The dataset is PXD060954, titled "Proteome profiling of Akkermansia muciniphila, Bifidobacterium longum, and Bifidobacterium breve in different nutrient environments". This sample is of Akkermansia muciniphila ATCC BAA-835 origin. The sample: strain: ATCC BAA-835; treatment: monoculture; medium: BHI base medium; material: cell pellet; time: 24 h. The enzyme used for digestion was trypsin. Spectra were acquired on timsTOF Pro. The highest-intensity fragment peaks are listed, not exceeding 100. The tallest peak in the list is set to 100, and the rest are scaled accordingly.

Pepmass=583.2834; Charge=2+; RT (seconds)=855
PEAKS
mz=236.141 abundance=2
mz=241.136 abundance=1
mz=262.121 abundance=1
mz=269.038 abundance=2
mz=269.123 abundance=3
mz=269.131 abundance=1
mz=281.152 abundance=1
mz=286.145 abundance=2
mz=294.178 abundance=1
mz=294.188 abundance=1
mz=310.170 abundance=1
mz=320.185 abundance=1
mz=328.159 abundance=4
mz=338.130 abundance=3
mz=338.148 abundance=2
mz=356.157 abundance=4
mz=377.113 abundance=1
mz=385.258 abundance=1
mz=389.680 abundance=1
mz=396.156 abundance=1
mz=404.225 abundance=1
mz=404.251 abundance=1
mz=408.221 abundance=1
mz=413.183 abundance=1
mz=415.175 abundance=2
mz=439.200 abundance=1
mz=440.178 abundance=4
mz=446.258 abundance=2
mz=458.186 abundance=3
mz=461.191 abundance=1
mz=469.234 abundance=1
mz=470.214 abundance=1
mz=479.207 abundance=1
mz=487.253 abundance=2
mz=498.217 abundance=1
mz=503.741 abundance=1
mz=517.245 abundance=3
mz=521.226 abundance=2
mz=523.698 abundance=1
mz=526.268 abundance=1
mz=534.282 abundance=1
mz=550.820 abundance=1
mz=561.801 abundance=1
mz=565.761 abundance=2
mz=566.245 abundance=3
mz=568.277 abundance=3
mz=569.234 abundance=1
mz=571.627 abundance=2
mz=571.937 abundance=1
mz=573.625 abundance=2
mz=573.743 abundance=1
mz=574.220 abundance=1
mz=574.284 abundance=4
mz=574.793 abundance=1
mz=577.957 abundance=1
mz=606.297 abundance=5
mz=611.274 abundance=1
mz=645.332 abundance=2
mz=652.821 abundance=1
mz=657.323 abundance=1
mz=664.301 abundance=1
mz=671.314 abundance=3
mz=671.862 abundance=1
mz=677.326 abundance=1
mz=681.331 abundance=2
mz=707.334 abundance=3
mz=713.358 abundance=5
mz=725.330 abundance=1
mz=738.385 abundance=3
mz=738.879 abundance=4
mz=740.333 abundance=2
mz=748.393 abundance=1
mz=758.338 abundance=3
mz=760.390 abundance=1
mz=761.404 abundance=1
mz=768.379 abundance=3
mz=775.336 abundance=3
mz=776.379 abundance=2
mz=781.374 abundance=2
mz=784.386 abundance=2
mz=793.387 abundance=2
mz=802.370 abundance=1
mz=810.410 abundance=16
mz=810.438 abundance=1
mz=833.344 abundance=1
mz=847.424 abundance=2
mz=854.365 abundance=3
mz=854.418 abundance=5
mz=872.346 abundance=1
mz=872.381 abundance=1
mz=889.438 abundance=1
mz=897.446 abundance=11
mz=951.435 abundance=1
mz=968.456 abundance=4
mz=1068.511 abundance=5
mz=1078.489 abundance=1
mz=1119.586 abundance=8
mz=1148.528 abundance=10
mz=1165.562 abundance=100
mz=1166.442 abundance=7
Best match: PGNSPGTFNFK
Match confidence: firm
Next best: -
Mods: none | Formula: C53H76N14O16 | Calculated monoisotopic mass: 1164.5564 Da | Precursor mass error: -3.5 ppm | Explained intensity: 51% | Bond coverage: 7 of 10 | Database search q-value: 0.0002 | Source protein: Thioredoxin family protein (Amuc_0852, B2UQF0) | Location: 109-119 | Termini: one end was not made by the enzyme
Peak assignments: 269.12 b3 | 294.18 y2 | 328.16 a4 | 338.15 b4-H2O | 356.16 b4 | 408.22 y3 | 574.28 prec-H2O++ | 611.27 b7 | 713.36 y6 | 740.33 b8-H2O | 758.34 b8 | 793.39 y7-NH3 | 810.41 y7 | 854.37 b9-H2O | 872.38 b9 | 897.45 y8 | 1068.51 y10 | 1165.56 prec